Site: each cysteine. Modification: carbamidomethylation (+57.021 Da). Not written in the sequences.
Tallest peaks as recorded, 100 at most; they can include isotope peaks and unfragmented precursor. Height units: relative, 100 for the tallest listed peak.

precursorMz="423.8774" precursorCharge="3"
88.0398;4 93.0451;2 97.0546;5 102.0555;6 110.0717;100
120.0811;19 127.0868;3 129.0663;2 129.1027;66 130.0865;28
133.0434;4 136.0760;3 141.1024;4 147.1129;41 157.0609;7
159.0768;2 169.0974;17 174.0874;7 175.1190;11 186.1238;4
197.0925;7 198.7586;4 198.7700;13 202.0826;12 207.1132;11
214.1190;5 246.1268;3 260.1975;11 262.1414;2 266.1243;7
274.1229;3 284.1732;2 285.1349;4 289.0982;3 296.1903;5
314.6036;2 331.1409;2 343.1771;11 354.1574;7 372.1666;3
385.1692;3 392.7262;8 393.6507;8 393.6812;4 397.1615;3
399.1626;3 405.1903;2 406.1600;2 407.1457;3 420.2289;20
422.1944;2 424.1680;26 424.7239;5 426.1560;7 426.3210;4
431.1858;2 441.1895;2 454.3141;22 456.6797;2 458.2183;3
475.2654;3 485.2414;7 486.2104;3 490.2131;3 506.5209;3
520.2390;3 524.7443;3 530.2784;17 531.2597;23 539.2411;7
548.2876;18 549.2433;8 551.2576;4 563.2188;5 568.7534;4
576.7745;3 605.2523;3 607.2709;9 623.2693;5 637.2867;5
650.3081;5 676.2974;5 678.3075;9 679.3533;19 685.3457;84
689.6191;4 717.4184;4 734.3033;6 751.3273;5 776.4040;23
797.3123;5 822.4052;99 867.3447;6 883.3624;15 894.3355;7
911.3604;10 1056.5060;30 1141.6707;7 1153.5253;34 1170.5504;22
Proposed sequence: VNSFHHQCIK
Confidence: 99%
Formula: C55H84N18O15S; Monoisotopic mass: 1268.6084 Da; Precursor error: +1.5 ppm
Matched peaks: imm(H) = 110.07; imm(F) = 120.08; y1-H2O = 129.10; y1-NH3 = 130.09; imm(C(cam)) = 133.04; y1 = 147.11; NS-CO internal = 174.09; a2 = 186.12; b2-NH3 = 197.09; NS internal = 202.08; b2 = 214.12; CI-CO internal = 246.13; y2 = 260.20; HQ internal = 266.12; CI internal = 274.12; FH internal = 285.13; QC internal = 289.10; y5++ = 343.18; SFH-H2O internal = 354.16; SFH internal = 372.17; y3 = 420.23; FHH internal = 422.19; HQC internal = 426.16; y7++ = 485.24; NSFH internal = 486.21; y8-NH3++ = 520.24; y4-H2O = 530.28; y4-NH3 = 531.26; HQCI internal = 539.24; y4 = 548.29; HHQC internal = 563.22; y9-H2O++ = 576.77; y5 = 685.35; y6 = 822.41; y8 = 1056.51; y9-NH3 = 1153.53; y9 = 1170.55

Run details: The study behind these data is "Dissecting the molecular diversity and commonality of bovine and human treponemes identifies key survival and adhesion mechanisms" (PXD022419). Experimental condition: organism: Treponema phagedenis; material: cell pellet. Digestion was done with trypsin. Acquired on Q Exactive.